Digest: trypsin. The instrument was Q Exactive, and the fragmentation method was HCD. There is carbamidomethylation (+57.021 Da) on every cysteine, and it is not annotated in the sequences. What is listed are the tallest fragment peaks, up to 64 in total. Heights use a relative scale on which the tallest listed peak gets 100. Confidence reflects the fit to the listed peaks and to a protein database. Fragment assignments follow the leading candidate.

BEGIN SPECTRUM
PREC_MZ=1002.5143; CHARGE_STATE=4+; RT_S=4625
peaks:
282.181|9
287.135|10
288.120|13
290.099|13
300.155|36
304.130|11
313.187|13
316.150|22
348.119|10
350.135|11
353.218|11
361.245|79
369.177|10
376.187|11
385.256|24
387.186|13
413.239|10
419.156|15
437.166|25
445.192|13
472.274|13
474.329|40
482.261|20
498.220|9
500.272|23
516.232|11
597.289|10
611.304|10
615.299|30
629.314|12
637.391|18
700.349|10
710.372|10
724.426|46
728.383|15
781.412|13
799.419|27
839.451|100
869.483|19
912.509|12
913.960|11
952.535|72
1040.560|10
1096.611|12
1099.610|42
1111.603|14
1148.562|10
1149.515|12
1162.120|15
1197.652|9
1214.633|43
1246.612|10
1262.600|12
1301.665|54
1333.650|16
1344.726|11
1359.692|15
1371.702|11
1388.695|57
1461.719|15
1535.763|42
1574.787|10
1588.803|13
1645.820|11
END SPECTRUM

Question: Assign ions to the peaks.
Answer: y3 +TLK (361.245); y4 +I (474.329); y5 +Y (637.391); y6 +S (724.426); y7 +D (839.451); y8 +I (952.535); y9 +F (1099.610); y10 +D (1214.633); y11 +S (1301.665); y12 +S (1388.695); y13 +F (1535.763); b3 +VAE (300.155); b4 +S (387.186); b5 +L (500.272); b6 +D (615.299); b7 +I (728.383); b8 +A (799.419); b9 +L (912.509); b10 +Q (1040.560); b11 +A (1111.603); b17++ (913.960); b4-H2O (369.177); b5-H2O (482.261); b6-H2O (597.289); b7-H2O (710.372); b8-H2O (781.412); a5 (472.274); internal TAGG (287.135); internal AES (288.120); internal SSD (290.099); internal ALQ (313.187); internal SLD (316.150); internal SDF (350.135); internal DFI (376.187); internal LDIA (413.239); internal FSSD (437.166); internal ESLD (445.192)

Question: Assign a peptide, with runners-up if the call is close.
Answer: VAESLDIALQALDSDREFLTAGGVFSSDFIDSYITLK, almost certain

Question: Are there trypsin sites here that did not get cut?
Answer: Cleavage did not occur after R16; the total is 1.

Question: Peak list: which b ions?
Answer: b3, b4, b5, b6, b7, b8, b9, b10, b11 and b17.

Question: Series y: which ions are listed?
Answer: y3, y4, y5, y6, y7, y8, y9, y10, y11, y12 and y13.

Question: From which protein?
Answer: Glutamine synthetase (glnA, B6EGQ9), residues 411 to 447.